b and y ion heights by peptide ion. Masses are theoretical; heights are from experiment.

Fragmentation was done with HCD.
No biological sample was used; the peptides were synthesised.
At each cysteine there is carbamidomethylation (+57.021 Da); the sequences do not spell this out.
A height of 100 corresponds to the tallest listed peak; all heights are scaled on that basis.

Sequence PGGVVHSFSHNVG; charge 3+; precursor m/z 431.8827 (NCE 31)
• 155.081[19] [b2]
• 175.108[26] [y2]
• 212.103[18] [b3]
• 274.153[56] [b6 2+]
• 289.151[5] [y3]
• 311.171[85] [b4]
• 317.669[17] [b7 2+]
• 374.175[100] [y7 2+]
• 410.240[59] [b5]
• 426.210[33] [y4]
• 434.719[13] [b9 2+]
• 442.704[6] [y8 2+]
• 503.249[71] [b10 2+]
• 513.242[8] [y5]
• 560.270[36] [b11 2+]
• 598.794[17] [y12 2+]
• 660.310[8] [y6]
• 747.342[19] [y7]
• 781.399[12] [b8]
• 868.431[21] [b9]
• 884.401[12] [y8]

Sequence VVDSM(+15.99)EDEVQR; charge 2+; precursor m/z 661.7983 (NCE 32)
• 175.119[19] [y1]
• 199.144[53] [b2]
• 303.178[21] [y2]
• 314.171[21] [b3]
• 401.203[4] [b4]
• 402.246[19] [y3]
• 461.700[10] [y7 2+]
• 505.216[10] [y8 2+]
• 531.289[29] [y4]
• 548.238[2] [b5]
• 562.730[2] [y9 2+]
• 612.264[5] [y10 2+]
• 646.315[37] [y5]
• 775.358[54] [y6]
• 921.351[2] [b8]
• 922.393[19] [y7]
• 1009.425[34] [y8]
• 1124.452[100] [y9]
• 1223.521[7] [y10]

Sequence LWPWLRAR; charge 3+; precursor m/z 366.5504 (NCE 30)
• 175.119[8] [y1]
• 246.156[2] [y2]
• 258.174[1] [y4 2+]
• 300.171[4] [b2]
• 351.214[9] [y5 2+]
• 399.740[100] [y6 2+]
• 492.780[10] [y7 2+]
• 515.341[4] [y4]
• 701.421[4] [y5]

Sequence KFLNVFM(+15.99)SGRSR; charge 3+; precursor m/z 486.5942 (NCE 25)
• 276.171[4] [b2]
• 389.255[1] [b3]
• 428.708[6] [y7 2+]
• 478.243[6] [y8 2+]
• 535.264[21] [y9 2+]
• 591.806[64] [y10 2+]
• 602.366[1] [b5]
• 665.340[100] [y11 2+]

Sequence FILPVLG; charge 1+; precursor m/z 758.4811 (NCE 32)
• 189.123[20] [y2]
• 261.160[57] [b2]
• 288.192[7] [y3]
• 374.244[13] [b3]
• 385.245[100] [y4]
• 471.297[8] [b4]
• 498.329[16] [y5]
• 570.365[12] [b5]
• 683.449[2] [b6]

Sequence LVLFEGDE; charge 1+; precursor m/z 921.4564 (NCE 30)
• 148.060[14] [y1]
• 213.160[100] [b2]
• 263.087[14] [y2]
• 320.109[15] [y3]
• 326.244[76] [b3]
• 449.151[41] [y4]
• 473.312[12] [b4]
• 596.220[27] [y5]
• 602.355[3] [b5]
• 709.304[12] [y6]

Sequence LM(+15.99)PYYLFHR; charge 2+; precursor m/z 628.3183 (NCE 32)
• 175.119[8] [y1]
• 261.127[19] [b2]
• 312.178[3] [y2]
• 459.246[5] [y3]
• 498.259[16] [y7 2+]
• 571.776[2] [y8 2+]
• 572.330[7] [y4]
• 735.394[18] [y5]
• 898.457[9] [y6]
• 995.510[100] [y7]

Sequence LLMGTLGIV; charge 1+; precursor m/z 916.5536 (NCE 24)
• 227.175[7] [b2]
• 516.285[16] [b5]
• 629.369[52] [b6]
• 686.391[53] [b7]
• 690.385[24] [y7]
• 799.475[100] [b8]

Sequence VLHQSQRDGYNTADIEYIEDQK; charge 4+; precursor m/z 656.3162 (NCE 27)
• 147.113[3] [y1]
• 275.171[8] [y2]
• 316.666[3] [y5 2+]
• 350.219[5] [b3]
• 390.198[9] [y3]
• 398.198[5] [y6 2+]
• 467.229[3] [b12 3+]
• 478.277[3] [b4]
• 519.241[25] [y4]
• 529.250[5] [b14 3+]
• 592.794[5] [b10 2+]
• 632.325[22] [y5]
• 643.966[2] [y16 3+]
• 649.815[23] [b11 2+]
• 700.339[17] [b12 2+]
• 735.858[9] [b13 2+]
• 793.371[100] [b14 2+]
• 795.388[39] [y6]
• 849.913[17] [b15 2+]
• 914.435[33] [b16 2+]
• 924.431[25] [y7]
• 995.966[6] [b17 2+]
• 1037.515[5] [y8]
• 1152.542[8] [y9]
• 1184.581[3] [b10]

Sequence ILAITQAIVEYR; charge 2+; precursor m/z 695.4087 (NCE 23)
• 175.119[9] [y1]
• 227.175[77] [b2]
• 298.213[100] [b3]
• 338.182[20] [y2]
• 411.297[35] [b4]
• 439.740[1] [y7 2+]
• 467.225[31] [y3]
• 490.264[12] [y8 2+]
• 512.344[12] [b5]
• 546.806[6] [y9 2+]
• 566.293[38] [y4]
• 582.325[23] [y10 2+]
• 638.867[10] [y11 2+]
• 640.403[11] [b6]
• 679.377[32] [y5]
• 711.440[18] [b7]
• 750.414[36] [y6]
• 824.524[10] [b8]
• 878.473[33] [y7]
• 923.592[6] [b9]
• 979.521[87] [y8]
• 1052.635[3] [b10]
• 1092.605[26] [y9]
• 1163.642[54] [y10]
• 1215.698[1] [b11]
• 1276.726[3] [y11]

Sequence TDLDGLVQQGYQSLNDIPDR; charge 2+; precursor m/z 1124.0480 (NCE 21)
• 175.119[4] [y1]
• 290.146[1] [y2]
• 387.199[100] [y3]
• 445.193[3] [b4]
• 500.283[12] [y4]
• 502.214[2] [b5]
• 615.310[20] [y5]
• 714.367[21] [b7]
• 729.353[13] [y6]
• 842.425[12] [b8]
• 901.955[5] [y16 2+]
• 929.469[13] [y8]
• 959.469[2] [y17 2+]
• 970.484[12] [b9]
• 1016.011[3] [y18 2+]
• 1027.505[3] [b10]
• 1057.527[8] [y9]
• 1190.569[5] [b11]
• 1220.591[4] [y10]
• 1277.612[17] [y11]
• 1318.627[5] [b12]
• 1405.659[11] [b13]
• 1518.743[3] [b14]
• 1533.729[17] [y13]
• 1632.786[9] [b15]
• 1747.813[4] [b16]
• 1860.897[16] [b17]

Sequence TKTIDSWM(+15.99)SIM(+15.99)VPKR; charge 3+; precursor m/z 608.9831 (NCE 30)
• 175.119[23] [y1]
• 200.637[4] [y3 2+]
• 230.150[99] [b2]
• 250.171[3] [y4 2+]
• 303.214[3] [y2]
• 323.689[10] [y5 2+]
• 331.198[25] [b3]
• 380.231[10] [y6 2+]
• 400.267[99] [y3]
• 416.714[4] [b7 2+]
• 423.747[12] [y7 2+]
• 444.282[10] [b4]
• 490.231[7] [b8 2+]
• 497.265[20] [y8 2+]
• 499.335[37] [y4]
• 533.747[4] [b9 2+]
• 559.309[15] [b5]
• 590.304[17] [y9 2+]
• 633.820[32] [y10 2+]
• 646.370[98] [y5]
• 663.807[3] [b11 2+]
• 691.334[45] [y11 2+]
• 747.876[26] [y12 2+]
• 759.455[17] [y6]
• 798.400[100] [y13 2+]
• 832.420[16] [b7]
• 846.487[55] [y7]
• 862.447[3] [y14 2+]
• 979.455[6] [b8]
• 993.522[19] [y8]
• 1066.487[10] [b9]
• 1179.601[6] [y9]
• 1266.633[3] [y10]
• 1381.660[8] [y11]

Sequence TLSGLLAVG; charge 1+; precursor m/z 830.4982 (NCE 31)
• 175.108[15] [y2]
• 215.139[32] [b2]
• 359.193[56] [b4]
• 472.277[100] [b5]
• 585.361[23] [b6]
• 656.398[42] [b7]
• 755.466[11] [b8]

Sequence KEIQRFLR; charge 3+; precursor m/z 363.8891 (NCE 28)
• 175.119[5] [y1]
• 288.203[2] [y2]
• 360.219[3] [y5 2+]
• 416.761[29] [y6 2+]
• 435.271[3] [y3]
• 481.283[100] [y7 2+]